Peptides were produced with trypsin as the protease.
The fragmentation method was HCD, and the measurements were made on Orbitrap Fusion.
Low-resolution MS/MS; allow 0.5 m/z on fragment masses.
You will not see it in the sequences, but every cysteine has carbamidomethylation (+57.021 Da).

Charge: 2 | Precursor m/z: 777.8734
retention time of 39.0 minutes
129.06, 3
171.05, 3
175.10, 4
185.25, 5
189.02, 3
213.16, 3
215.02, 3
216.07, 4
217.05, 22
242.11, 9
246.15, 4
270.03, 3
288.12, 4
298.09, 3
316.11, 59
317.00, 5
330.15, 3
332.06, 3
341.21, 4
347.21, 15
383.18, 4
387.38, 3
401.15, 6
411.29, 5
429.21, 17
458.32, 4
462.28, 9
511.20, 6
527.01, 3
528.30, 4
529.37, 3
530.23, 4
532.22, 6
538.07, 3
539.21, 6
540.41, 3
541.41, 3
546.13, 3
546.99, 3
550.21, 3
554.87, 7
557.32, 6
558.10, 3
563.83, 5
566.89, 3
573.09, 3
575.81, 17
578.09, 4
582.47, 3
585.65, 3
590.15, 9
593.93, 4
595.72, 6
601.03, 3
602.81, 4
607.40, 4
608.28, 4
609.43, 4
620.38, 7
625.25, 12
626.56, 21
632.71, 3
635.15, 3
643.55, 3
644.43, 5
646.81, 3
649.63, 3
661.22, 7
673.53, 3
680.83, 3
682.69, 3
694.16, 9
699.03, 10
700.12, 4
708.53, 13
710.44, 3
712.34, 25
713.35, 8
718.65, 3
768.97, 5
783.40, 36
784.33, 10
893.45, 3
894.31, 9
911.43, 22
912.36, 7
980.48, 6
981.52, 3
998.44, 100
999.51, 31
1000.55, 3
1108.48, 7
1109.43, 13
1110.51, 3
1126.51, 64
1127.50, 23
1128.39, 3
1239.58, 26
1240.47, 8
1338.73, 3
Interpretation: TDVLQSQASYDTAR (very high, 99%)
Intensity explained: 66% | Bond coverage: 12 of 13 | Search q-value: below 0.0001
Fragment assignments: 175.10 -> y1, 189.02 -> a2, 217.05 -> b2, 246.15 -> y2, 288.12 -> a3, 298.09 -> b3-H2O, 316.11 -> b3, 330.15 -> y3-NH3, 347.21 -> y3, 401.15 -> a4, 411.29 -> b4-H2O, 429.21 -> b4, 462.28 -> y4, 539.21 -> b5-H2O, 557.32 -> b5, 625.25 -> y5, 644.43 -> b6, 712.34 -> y6, 713.35 -> y6 isotope, 783.40 -> y7, 784.33 -> y7 isotope, 893.45 -> y8-H2O, 894.31 -> y8-NH3, 911.43 -> y8, 980.48 -> y9-H2O, 981.52 -> y9-H2O isotope, 998.44 -> y9, 999.51 -> y9 isotope, 1108.48 -> y10-H2O, 1109.43 -> y10-NH3, 1110.51 -> y10-NH3 isotope, 1126.51 -> y10, 1127.50 -> y10 isotope, 1239.58 -> y11, 1240.47 -> y11 isotope, 1338.73 -> y12